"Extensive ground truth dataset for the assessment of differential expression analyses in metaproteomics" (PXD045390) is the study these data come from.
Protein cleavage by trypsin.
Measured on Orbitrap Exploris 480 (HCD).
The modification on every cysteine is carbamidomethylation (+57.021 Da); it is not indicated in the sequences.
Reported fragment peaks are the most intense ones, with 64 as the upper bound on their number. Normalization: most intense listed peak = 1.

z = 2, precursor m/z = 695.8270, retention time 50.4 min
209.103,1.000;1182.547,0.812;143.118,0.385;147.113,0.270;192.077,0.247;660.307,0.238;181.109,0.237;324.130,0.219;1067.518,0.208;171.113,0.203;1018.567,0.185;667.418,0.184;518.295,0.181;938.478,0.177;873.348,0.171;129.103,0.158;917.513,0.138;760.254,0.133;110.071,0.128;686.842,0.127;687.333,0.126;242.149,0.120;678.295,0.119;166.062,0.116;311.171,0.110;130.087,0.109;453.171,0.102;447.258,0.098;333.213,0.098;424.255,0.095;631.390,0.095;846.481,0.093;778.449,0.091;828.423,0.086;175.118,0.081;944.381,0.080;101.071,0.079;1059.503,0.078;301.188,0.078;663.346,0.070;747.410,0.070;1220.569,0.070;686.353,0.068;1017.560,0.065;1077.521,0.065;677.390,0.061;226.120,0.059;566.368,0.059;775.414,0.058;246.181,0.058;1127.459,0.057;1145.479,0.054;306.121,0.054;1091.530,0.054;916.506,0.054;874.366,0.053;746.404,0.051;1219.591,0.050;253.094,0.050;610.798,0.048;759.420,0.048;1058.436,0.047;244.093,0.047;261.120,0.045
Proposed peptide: AHDECFIANSVK
How sure: firm
Formula: C59H91N17O20S | Precursor neutral mass: 1389.639 Da | Order not fixed by the main ion series: F6-I7
Explained peaks: b2 at 209.103; y10 at 1182.547; y1 at 147.113; y11++ at 660.307; a2 at 181.109; b3 at 324.130; y9 at 1067.518; y5 at 518.295; y8 at 938.478; b7 at 873.348; y1-H2O at 129.103; imm(H) at 110.071; y1-NH3 at 130.087; b4 at 453.171; y4 at 447.258; y3 at 333.213; y7 at 778.449; b8 at 944.381; y2 at 246.181; b10-H2O at 1127.459; b10 at 1145.479; b3-H2O at 306.121; internal HD at 253.094; b9 at 1058.436
Another precursor seems to contribute: AVAAGMNPM[Oxidation]DLKR (2+, m/z 695.35): b2 at 171.113; y1 at 175.118; b3 at 242.149; y6 at 775.414; y9 at 1077.521; y11 at 1219.591